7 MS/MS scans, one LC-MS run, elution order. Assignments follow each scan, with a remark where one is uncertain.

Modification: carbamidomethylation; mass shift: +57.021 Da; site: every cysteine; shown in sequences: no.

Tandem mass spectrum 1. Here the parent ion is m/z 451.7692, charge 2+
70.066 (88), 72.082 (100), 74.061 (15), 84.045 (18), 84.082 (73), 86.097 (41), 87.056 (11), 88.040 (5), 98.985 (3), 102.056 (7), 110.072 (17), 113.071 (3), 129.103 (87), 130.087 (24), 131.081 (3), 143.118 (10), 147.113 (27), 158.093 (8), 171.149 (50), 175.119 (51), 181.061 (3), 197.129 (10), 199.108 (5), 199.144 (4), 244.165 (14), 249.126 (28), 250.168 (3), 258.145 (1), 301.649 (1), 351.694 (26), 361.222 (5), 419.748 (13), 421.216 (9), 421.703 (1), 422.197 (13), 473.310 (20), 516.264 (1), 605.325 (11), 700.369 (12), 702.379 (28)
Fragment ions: no assignments
Ranked matches: none found
Measured neutral mass: 901.524 Da

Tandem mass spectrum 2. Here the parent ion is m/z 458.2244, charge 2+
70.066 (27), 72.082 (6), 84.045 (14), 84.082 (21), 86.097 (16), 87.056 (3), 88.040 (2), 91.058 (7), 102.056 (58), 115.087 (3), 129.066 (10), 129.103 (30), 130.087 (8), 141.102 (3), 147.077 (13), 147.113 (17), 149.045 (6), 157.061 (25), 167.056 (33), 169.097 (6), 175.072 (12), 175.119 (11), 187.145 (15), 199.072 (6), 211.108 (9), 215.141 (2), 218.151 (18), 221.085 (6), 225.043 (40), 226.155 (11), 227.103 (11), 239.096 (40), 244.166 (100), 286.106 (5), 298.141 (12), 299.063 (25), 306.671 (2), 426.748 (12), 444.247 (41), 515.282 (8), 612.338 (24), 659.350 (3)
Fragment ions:
mz,ion
70.066,immonium P
84.045,immonium E-H2O
84.082,immonium K-NH3
102.056,immonium E
129.103,y1-H2O
130.087,y1-NH3
147.077,a2
147.113,y1
157.061,b2-H2O
175.072,b2
218.151,y2
286.106,b3-H2O
298.141,EPA internal
306.671,y6++
444.247,y4
515.282,y5
612.338,y6
Ranked matches:
#1 SSEPAPEAK [98%]
Chemical formula: C38H62N10O16; Share of listed intensity explained: 46%; From protein: Mak10 subunit, NatC N(Alpha)-terminal acetyltransferase (LMXM_17_0980, E9AR70); Protein positions: 243-251; Species: Leishmania mexicana; Measured neutral mass: 914.434 Da

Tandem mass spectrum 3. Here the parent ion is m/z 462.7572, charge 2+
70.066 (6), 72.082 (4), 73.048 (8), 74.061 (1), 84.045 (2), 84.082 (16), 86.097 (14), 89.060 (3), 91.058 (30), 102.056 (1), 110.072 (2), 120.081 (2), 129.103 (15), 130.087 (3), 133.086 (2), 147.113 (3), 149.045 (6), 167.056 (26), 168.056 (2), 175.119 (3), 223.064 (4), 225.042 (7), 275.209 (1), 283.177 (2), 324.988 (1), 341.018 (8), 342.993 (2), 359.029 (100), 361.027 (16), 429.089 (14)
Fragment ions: no assignments
Ranked matches: not identified
Measured neutral mass: 923.500 Da

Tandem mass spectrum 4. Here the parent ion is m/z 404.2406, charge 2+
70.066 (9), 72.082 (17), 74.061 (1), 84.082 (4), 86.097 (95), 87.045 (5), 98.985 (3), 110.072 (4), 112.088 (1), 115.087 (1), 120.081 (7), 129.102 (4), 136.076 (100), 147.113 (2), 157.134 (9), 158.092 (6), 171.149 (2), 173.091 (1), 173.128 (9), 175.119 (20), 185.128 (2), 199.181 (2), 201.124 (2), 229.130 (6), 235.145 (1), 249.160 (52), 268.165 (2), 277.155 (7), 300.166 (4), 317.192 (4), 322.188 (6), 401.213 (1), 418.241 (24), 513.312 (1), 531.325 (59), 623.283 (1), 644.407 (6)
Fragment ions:
mz,ion
74.061,immonium T
86.097,immonium L/I
112.088,immonium R-NH3
136.076,immonium Y
158.092,y1-NH3
173.091,TA internal
175.119,y1
229.130,y2-NH3
249.160,a2
277.155,b2
300.166,y3-NH3
317.192,y3
401.213,y4-NH3
418.241,y4
513.312,y5-H2O
531.325,y5
644.407,y6
Ranked matches:
#1 YIITAAR [95%]
Chemical formula: C37H62N10O10; Share of listed intensity explained: 81%; From protein: Intraflagellar transport protein IFT88 (LMXM_27_1130, E9AZ16); Protein positions: 367-373; Species: Leishmania mexicana; Measured neutral mass: 806.467 Da

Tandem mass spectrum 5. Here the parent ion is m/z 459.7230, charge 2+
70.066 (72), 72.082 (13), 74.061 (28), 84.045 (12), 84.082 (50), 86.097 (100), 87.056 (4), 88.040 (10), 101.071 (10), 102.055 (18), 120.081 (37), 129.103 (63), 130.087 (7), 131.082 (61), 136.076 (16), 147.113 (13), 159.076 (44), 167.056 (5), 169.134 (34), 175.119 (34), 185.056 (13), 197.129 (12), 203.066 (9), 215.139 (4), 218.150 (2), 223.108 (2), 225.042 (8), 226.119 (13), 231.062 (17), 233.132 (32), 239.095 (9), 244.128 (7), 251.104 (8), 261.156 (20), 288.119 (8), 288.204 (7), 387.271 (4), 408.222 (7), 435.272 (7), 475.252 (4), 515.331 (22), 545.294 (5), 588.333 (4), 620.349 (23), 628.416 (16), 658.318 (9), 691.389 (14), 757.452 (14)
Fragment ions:
mz,ion
84.082,immonium K-NH3
86.097,immonium L/I
87.056,immonium N
120.081,immonium F
129.103,y1-H2O
130.087,y1-NH3
136.076,immonium Y
147.113,y1
197.129,b2-CH4SO
233.132,a2
244.128,y2-NH3
261.156,y2
408.222,y3
658.318,y5
Ranked matches:
#1 M[Oxidation]LSYFNK [75%]
Measured neutral mass: 917.431 Da
Likely interfering peptide: SAEIQVLR, charge 2, m/z 458.27; its peaks: b2 159.076, y1 175.119, b3 288.119, y2 288.204, y3 387.271, y4 515.331, y5 628.416, y6 757.452

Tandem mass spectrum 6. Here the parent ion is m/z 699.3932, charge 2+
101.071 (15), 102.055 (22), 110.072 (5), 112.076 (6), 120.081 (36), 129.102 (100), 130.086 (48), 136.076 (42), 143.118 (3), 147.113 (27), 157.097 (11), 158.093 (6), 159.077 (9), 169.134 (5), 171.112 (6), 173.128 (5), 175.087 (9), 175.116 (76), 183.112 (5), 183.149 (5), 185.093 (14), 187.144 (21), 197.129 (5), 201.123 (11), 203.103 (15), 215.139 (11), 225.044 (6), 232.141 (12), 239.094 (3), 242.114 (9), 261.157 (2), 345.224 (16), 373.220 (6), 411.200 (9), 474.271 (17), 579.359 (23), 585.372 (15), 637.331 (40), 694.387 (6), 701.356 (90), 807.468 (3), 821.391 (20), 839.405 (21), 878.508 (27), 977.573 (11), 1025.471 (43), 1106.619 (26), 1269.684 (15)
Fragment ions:
mz,ion
102.055,immonium E
136.076,immonium Y
158.093,y1-NH3
175.116,y1
579.359,y4
694.387,y5
807.468,y6
878.508,y7
977.573,y8
1106.619,y9
1269.684,y10
Ranked matches:
#1 KYEVAIDLYKR [99%]
Chemical formula: C65H104N16O18; Share of listed intensity explained: 27%; From protein: Stress-induced protein sti1 (LMXM_08_1110, E9AMI1); Protein positions: 312-322; Species: Leishmania mexicana; Measured neutral mass: 1396.772 Da

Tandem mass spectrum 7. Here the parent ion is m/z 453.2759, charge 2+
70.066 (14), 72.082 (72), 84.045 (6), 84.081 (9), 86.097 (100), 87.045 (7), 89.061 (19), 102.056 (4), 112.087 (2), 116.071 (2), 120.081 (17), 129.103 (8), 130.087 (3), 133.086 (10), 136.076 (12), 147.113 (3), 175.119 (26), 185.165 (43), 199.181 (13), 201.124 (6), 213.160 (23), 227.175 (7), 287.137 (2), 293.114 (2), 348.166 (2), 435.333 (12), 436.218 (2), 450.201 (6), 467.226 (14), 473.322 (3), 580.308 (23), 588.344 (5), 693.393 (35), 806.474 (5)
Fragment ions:
mz,ion
72.082,immonium V
84.045,immonium E-H2O
86.097,immonium L/I
102.056,immonium E
112.087,immonium R-NH3
136.076,immonium Y
175.119,y1
185.165,a2
199.181,LI-CO internal
213.160,b2
227.175,LI internal
287.137,y2-NH3
293.114,YE internal
450.201,y3-NH3
467.226,y3
580.308,y4
693.393,y5
806.474,y6
Ranked matches:
#1 VLIIYER [90%]
Chemical formula: C43H72N10O11; Share of listed intensity explained: 76%; From protein: C2 DOCK-type domain-containing protein (LMXM_08_29_0110, E9AM68); Protein positions: 1866-1872; Species: Leishmania mexicana; Measured neutral mass: 904.537 Da

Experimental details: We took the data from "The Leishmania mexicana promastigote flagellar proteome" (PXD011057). Sample from Leishmania mexicana MHOM/GT/2001/U1103. Calcium shock and shearing, sucrose gradient centrifugation, 1% octylglucoside soluble/insoluble split; SDS-PAGE lanes cut into eight gel slices, TCEP/iodoacetamide, PNGase F deglycosylation, trypsin digestion, C18 desalting; Ultimate 3000 RSLCnano coupled to Q Exactive Orbitrap. Digestion enzyme: trypsin. Instrument of acquisition: Q Exactive.